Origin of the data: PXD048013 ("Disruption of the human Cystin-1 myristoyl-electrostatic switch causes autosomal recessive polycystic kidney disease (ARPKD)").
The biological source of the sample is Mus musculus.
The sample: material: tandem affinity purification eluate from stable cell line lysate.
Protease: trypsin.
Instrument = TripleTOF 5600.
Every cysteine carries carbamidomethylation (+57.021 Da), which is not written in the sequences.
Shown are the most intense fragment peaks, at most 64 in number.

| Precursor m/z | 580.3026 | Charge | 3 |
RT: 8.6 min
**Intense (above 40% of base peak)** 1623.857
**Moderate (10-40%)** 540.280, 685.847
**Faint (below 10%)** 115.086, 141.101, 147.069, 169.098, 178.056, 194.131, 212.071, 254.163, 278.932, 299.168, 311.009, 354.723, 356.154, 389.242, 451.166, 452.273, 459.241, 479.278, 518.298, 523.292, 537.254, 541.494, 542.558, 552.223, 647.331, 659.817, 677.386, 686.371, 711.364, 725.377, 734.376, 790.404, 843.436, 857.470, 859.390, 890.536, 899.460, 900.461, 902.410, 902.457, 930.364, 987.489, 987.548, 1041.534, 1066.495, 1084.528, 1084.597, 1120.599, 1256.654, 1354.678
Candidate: DPRPATPSGGREETLR
ID confidence: 0.90
Not ruled out: none
PTMs: none
Elemental formula: C71H119N25O26
Calculated mass: 1737.8758 Da
Error: +5.8 ppm
Backbone bonds with an ion: 6 of 15
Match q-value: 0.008
Measured neutral mass: 1737.886 Da
Peak identities: 389.242 is y3+, 518.298 is y4+, 647.331 is y5+, 459.241 is y8++, 685.847 is y13++, 1623.857 is y15+, 843.436 is y7-NH3+, 899.460 is y8-H2O+, 900.461 is y8-NH3+, 987.489 is y9-NH3+, 1084.528 is y10-NH3+, 141.101 is int(PA-CO), 169.098 is int(PA), 523.292 is int(PRPAT)